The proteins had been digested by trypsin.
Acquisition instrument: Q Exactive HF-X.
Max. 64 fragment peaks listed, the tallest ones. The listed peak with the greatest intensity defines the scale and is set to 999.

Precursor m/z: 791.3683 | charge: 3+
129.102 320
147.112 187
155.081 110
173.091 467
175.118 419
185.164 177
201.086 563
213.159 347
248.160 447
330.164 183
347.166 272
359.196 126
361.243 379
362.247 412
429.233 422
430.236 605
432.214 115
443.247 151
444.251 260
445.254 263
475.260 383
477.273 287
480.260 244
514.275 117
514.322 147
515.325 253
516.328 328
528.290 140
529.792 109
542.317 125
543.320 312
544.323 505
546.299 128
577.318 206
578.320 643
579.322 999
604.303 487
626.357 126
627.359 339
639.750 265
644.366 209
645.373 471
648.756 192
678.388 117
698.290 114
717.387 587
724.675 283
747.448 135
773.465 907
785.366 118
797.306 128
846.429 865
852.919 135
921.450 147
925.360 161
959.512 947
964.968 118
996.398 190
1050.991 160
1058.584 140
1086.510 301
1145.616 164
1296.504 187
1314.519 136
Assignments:
| m/z | ion |
|---|---|
| 175.118 | y1 |
| 347.166 | y3 |
| 475.260 | y4 |
| 604.303 | y5 |
| 717.387 | y6 |
| 359.196 | y6++ |
| 846.429 | y7 |
| 959.512 | y8 |
| 480.260 | y8++ |
| 1058.584 | y9 |
| 529.792 | y9++ |
| 1145.616 | y10 |
| 852.919 | y16++ |
| 921.450 | y17++ |
| 964.968 | y18++ |
| 1050.991 | y20++ |
| 1086.510 | y21++ |
| 724.675 | y21+++ |
| 201.086 | b2 |
| 797.306 | b8 |
| 925.360 | b9 |
| 996.398 | b10 |
| 1314.519 | b14 |
| 1296.504 | b14-H2O |
| 648.756 | b14-H2O++ |
| 698.290 | b15-H2O++ |
| 173.091 | a2 |
| 785.366 | parent-H2O+++ |
| 185.164 | VL-CO internal |
| 213.159 | VL internal |
| 429.233 | SVLE internal |
Proposed peptides:
1. AEAGDSHEQASGSSVLELEKGDR, 0.99
Modifications: none | Share of listed intensity explained: 47% | Cleavages seen: 17 of 22 | Observed mass: 2371.083 Da | Stretches of unproven order: A1-E2, G4-D5, S11-S13, G21-D22